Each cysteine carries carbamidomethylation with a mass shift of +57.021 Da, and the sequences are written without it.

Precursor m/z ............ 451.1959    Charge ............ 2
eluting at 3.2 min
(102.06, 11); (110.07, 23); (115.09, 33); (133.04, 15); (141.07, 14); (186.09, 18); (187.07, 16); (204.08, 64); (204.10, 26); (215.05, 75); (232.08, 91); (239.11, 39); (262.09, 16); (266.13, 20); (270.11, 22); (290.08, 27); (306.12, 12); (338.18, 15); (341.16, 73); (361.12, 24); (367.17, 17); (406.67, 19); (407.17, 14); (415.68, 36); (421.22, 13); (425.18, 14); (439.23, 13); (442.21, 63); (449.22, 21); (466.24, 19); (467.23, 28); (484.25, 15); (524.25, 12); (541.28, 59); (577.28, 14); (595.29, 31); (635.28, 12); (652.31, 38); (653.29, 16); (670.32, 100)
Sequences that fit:
- ACEVTHQG (confidence 99%)
Error: +1.4 ppm; Observed mass: 900.377 Da; Cleavage: one end was not made by the enzyme; Order not fixed by the main ion series: Q7-G8
Fragment ions: 670.32 is y6, 232.08 is b2, 341.16 is y3, 204.08 is a2, 442.21 is y4, 541.28 is y5, 239.11 is int TH, 652.31 is y6-H2O, 415.68 is y7^2, 467.23 is int EVTH, 290.08 is int CE, 204.10 is y2, 361.12 is b3, 110.07 is Imm-H, 266.13 is int HQ, 406.67 is y7-H2O^2, 466.24 is int VTHQ, 186.09 is y2-H2O, 367.17 is int THQ, 653.29 is y6-NH3, 262.09 is int CE-CO, 187.07 is y2-NH3, 338.18 is int VTH, 133.04 is Imm-C(cam), 425.18 is y4-NH3, 407.17 is y7-NH3^2, 524.25 is y5-NH3, 102.06 is Imm-E

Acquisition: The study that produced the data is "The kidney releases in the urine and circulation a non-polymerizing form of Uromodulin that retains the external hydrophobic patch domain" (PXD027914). The biological material was derived from Homo sapiens. Conditions of this sample: method: Orbitrap Fusion Lumos, chymotrypsin digest, EThcD. Peptides were produced with chymotrypsin as the protease. Method used for fragmentation: HCD.